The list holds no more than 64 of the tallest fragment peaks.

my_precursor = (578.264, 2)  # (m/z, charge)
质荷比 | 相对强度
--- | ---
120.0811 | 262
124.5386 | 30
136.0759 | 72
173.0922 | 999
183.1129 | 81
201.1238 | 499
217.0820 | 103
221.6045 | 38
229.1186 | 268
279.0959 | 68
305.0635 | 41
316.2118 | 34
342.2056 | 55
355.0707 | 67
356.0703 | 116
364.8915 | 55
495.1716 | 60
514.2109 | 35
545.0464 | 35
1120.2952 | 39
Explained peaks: 120.0811: imm. F; 136.0759: imm. Y; 173.0922: y2; 201.1238: a2; 217.0820: int. SE; 229.1186: b2; 279.0959: int. YD; 342.2056: b3; 495.1716: int. SEYD
Top candidate: DLLSEYDFPG (40%)

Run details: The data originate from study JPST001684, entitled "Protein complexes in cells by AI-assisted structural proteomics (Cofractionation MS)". Sample organism: Bacillus subtilis subsp. subtilis str. 168. The sample: strain: 168. The proteins had been digested by trypsin. Mass spectrometer used: Q Exactive.